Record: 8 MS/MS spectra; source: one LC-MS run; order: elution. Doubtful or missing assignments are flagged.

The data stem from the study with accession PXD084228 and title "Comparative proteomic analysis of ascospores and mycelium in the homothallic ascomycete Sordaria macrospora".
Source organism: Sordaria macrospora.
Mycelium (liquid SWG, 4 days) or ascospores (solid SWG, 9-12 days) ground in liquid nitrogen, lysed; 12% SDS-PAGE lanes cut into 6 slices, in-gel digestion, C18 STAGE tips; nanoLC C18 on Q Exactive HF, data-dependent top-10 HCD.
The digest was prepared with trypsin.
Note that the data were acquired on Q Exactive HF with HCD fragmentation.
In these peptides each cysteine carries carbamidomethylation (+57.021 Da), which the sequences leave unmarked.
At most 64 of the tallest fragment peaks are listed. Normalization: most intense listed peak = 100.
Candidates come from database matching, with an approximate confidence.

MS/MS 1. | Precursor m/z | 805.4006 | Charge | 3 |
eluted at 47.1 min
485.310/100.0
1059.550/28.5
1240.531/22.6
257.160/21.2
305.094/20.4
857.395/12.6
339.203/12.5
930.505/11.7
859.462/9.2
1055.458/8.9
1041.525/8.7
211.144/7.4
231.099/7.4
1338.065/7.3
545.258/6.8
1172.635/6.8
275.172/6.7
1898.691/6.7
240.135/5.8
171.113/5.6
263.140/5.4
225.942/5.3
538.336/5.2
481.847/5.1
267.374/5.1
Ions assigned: 211.14 is internal-IP, 231.10 is b2, 257.16 is y2-H2O, 275.17 is y2, 339.20 is internal-PLQ, 485.31 is y4, 859.46 is y7, 930.51 is y8, 1041.53 is y9-H2O, 1055.46 is b10, 1059.55 is y9, 1172.64 is y10, 1240.53 is b12
Suggested sequence: TEN[+0.9840]GHTITAENAIEATCIPLQK as its M+2 isotope - probable, 85%
PTMs: deamidation on N3
Theoretical neutral mass: 2411.1639 Da
Bond coverage: 8 of 21
Species: Sordaria macrospora
Residues whose order the peaks leave open: T1-E2, N3-E10, N11-A12, T16-I18, P19-L20, Q21-K22

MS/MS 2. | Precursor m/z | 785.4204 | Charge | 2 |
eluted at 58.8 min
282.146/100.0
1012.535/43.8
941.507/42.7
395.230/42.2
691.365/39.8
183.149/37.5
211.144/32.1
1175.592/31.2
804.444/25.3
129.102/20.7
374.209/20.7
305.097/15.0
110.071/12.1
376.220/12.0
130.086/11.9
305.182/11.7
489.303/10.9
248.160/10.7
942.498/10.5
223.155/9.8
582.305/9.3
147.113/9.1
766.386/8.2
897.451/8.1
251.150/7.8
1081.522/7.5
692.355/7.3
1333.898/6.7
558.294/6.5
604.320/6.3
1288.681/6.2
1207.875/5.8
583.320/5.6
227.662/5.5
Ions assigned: 110.07 is imm(H), 129.10 is y1-H2O, 130.09 is y1-NH3, 147.11 is y1, 183.15 is internal-PL-CO, 211.14 is internal-PL, 223.16 is internal-HI-CO, 248.16 is y2, 251.15 is internal-HI, 282.15 is b3, 305.18 is y3, 374.21 is internal-PLY, 376.22 is y4, 395.23 is b4, 489.30 is y5, 558.29 is b5, 582.31 is internal-PLYAH, 604.32 is y6, 691.37 is y7, 766.39 is b7, 804.44 is y8, 941.51 is y9, 1012.54 is y10, 1081.52 is b10, 1175.59 is y11, 1288.68 is y12
Suggested sequence: [+27.9949]-GVPLYAHISDLAGTK - probable, 90%
PTMs: formylation on the N-terminus
Theoretical neutral mass: 1568.8199 Da
Error: +4.1 ppm
Bond coverage: 12 of 14
Species: Sordaria macrospora
Residues whose order the peaks leave open: G1-P3

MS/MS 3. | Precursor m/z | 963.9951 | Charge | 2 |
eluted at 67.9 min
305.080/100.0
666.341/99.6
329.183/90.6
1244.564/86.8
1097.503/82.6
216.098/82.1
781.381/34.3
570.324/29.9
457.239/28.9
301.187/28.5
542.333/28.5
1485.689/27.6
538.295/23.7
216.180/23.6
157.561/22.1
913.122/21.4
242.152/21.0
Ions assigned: 216.10 is b3, 242.15 is internal-GAI, 301.19 is a4, 329.18 is b4, 538.30 is y4, 542.33 is a7, 570.32 is b7, 666.34 is y6, 781.38 is y7, 1097.50 is y11, 1244.56 is y12
Suggested sequence: SGAILGAIFGTGTN[+0.9840]GAYVEK - probable, 90%
PTMs: deamidation on N14
Theoretical neutral mass: 1925.9735 Da
Error: +1.1 ppm
Bond coverage: 8 of 19
Species: Sordaria macrospora
Residues whose order the peaks leave open: S1-A3, L5-A7, G10-T13, G15-A16, Y17-K20

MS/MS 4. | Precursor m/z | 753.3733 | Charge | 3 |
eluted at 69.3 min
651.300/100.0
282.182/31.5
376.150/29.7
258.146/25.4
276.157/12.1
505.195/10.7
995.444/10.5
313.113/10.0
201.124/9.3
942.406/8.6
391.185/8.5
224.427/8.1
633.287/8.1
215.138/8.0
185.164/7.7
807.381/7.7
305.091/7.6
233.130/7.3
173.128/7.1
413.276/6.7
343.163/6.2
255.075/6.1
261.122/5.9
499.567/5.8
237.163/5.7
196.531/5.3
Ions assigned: 173.13 is a2, 201.12 is b2, 215.14 is internal-TI, 233.13 is internal-PY-CO, 258.15 is y2-H2O, 261.12 is internal-PY, 276.16 is y2, 282.18 is b3-H2O, 343.16 is internal-IND, 376.15 is internal-PYD, 391.19 is y3, 413.28 is b4, 505.20 is internal-PYDE, 633.29 is y5-H2O, 651.30 is y5, 807.38 is y7
Suggested sequence: LSVINDTIEEFSTGVPYDEK as its M+2 isotope - probable, 85%
PTMs: none
Theoretical neutral mass: 2255.0845 Da
Bond coverage: 6 of 19
Species: Sordaria macrospora
Residues whose order the peaks leave open: L1-S2, V3-I4, N5-T13, G14-V15, P16-Y17, E19-K20

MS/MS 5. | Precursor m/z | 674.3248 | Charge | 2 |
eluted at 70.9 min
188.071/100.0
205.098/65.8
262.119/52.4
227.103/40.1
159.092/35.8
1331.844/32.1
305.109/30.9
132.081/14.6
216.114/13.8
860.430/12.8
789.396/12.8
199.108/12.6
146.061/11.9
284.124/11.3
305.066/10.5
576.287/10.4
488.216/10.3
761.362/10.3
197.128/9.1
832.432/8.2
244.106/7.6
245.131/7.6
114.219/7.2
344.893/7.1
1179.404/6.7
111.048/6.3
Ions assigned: 159.09 is imm(W), 197.13 is b2, 205.10 is y1, 244.11 is y2-H2O, 262.12 is y2, 284.12 is internal-PEG, 488.22 is y4, 576.29 is internal-PFIM[+15.9949]A, 789.40 is b7, 860.43 is b8
Suggested sequence: VPFIM[+15.9949]ANAPEGW - probable, 90%
PTMs: oxidation on M5
Theoretical neutral mass: 1346.6329 Da
Error: +1.6 ppm
Bond coverage: 5 of 11
Species: Sordaria macrospora
Residues whose order the peaks leave open: V1-P2, F3-N7, P9-E10

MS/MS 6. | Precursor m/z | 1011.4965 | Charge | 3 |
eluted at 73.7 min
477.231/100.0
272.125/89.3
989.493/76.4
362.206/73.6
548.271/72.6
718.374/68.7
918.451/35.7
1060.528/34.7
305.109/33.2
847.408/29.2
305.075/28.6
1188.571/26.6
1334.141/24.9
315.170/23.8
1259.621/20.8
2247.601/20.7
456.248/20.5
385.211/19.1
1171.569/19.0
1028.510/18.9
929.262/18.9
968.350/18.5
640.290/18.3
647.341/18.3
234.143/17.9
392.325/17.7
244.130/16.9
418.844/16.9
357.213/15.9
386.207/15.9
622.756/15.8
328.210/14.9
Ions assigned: 234.14 is y2, 244.13 is a3, 272.13 is b3, 315.17 is y7-H2O++, 357.21 is a4, 362.21 is y4, 385.21 is b4, 386.21 is internal-IASN, 456.25 is b5, 477.23 is y5, 548.27 is y6, 640.29 is b7-NH3, 647.34 is y7, 718.37 is y8, 847.41 is y9, 918.45 is y10, 989.49 is y11, 1060.53 is y12, 1171.57 is y13-NH3, 1188.57 is y13, 1259.62 is y14
Suggested sequence: AAEIASNAAEVTTETATAAAQAAAEAVAN[+0.9840]GASK - probable, 90%
PTMs: deamidation on N29
Theoretical neutral mass: 3031.4582 Da
Error: +3.1 ppm
Bond coverage: 15 of 32
Species: Sordaria macrospora
Residues whose order the peaks leave open: A1-E3, S6-A19, G30-A31, S32-K33

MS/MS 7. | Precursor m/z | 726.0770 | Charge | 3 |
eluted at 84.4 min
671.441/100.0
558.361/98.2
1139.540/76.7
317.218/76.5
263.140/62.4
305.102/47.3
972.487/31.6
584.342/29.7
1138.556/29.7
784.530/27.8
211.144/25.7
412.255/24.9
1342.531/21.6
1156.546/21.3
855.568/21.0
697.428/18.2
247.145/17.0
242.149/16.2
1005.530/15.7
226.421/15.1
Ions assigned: 211.14 is b2, 242.15 is internal-IGA, 317.22 is y3, 558.36 is y6, 584.34 is b5, 671.44 is y7, 697.43 is b6, 784.53 is y8, 855.57 is y9, 972.49 is b8, 1138.56 is b10-H2O
Suggested sequence: LPYPLLCDPSYALIGAIGLK as its M+2 isotope - probable, 90%
PTMs: only the fixed ones
Theoretical neutral mass: 2173.1857 Da
Bond coverage: 9 of 19
Species: Sordaria macrospora
Residues whose order the peaks leave open: L1-P2, Y3-L5, C7-D8, P9-Y11, G15-I17, G18-K20

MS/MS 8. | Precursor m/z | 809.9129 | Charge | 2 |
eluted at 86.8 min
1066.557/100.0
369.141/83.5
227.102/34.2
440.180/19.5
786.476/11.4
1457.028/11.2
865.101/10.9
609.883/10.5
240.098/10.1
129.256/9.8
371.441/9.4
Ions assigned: 227.10 is internal-PE, 240.10 is b3, 369.14 is b4, 440.18 is b5, 1066.56 is y8
Suggested sequence: [+27.9949]-GGPEALPIYEELFR - possible, 40%